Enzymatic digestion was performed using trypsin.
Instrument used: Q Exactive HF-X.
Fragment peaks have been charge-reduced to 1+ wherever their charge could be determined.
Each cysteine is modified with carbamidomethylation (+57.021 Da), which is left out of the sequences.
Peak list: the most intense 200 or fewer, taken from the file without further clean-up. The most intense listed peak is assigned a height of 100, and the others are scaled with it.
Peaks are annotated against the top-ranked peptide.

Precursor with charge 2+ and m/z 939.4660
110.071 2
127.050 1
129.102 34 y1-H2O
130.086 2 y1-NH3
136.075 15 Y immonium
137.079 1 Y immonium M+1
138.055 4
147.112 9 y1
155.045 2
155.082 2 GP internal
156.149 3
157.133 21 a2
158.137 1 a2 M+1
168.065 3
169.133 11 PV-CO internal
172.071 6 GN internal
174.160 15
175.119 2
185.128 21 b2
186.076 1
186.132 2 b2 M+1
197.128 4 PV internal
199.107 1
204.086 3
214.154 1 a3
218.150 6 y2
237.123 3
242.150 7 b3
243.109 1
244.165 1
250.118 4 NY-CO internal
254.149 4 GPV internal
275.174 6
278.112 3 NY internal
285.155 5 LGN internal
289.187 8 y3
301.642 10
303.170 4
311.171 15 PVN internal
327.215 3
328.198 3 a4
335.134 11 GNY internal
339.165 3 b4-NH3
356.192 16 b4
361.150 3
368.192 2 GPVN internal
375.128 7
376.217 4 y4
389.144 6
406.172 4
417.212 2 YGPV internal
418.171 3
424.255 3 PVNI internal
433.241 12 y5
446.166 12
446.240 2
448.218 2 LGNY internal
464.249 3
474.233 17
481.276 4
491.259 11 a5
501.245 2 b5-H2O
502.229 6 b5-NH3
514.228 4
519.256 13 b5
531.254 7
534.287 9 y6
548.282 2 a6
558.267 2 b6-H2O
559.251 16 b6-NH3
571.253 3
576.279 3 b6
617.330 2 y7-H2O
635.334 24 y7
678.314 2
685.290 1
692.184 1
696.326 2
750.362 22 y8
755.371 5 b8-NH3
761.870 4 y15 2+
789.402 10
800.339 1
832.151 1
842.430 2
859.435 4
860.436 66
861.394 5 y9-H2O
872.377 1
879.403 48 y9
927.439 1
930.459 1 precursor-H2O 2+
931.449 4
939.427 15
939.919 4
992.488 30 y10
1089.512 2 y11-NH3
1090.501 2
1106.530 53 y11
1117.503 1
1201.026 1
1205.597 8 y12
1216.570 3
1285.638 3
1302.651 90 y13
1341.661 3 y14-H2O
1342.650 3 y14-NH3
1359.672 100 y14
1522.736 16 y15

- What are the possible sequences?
  ALGNYGPVNIEDTTGSAAK
Reliability: secure
Next best: -

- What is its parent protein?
  Elongation factor 1-beta (eef1b, P30151), residues 75 to 93; the same sequence is also encoded elsewhere (other genes: 2).

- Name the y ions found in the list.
  y1, y2, y3, y4, y5, y6, y7, y8, y9, y10, y11, y12, y13, y14 and y15.

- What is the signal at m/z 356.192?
  The ion at m/z 356.192 is b4, corresponding to the first 4 residues (ALGN), charge 1+.

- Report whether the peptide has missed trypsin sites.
  None present.